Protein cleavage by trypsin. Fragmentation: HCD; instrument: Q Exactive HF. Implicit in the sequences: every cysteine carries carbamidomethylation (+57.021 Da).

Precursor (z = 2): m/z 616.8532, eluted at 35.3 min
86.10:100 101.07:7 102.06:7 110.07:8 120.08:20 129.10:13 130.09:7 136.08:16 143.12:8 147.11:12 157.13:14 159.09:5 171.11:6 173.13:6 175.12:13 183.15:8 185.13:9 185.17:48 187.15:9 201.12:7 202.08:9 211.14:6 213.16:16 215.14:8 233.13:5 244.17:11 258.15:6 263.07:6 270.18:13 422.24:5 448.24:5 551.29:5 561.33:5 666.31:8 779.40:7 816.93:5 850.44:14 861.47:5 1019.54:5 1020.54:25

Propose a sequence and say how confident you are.
LVGLAIDEFQK, confident, 99%

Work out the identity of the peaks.
86.10 is L/I immonium, 101.07 is Q immonium, 102.06 is E immonium, 120.08 is F immonium, 129.10 is y1-H2O, 130.09 is y1-NH3, 143.12 is internal-GL-CO, 147.11 is y1, 157.13 is internal-LA-CO, 171.11 is internal-GL, 185.13 is internal-LA, 185.17 is a2, 213.16 is b2, 258.15 is y2-NH3, 270.18 is b3, 422.24 is y3, 551.29 is y4, 666.31 is y5, 779.40 is y6, 850.44 is y7, 1020.54 is y9

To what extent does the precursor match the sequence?
Calculated m/z: 616.8479; error: +8.6 ppm.

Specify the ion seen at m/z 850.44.
The peak at m/z 850.44 is the ion y7, which here means the last 7 residues (AIDEFQK), charge 1+.

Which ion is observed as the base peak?
At m/z 86.10 the ion is L/I immonium, which denotes the immonium ion of leucine or isoleucine.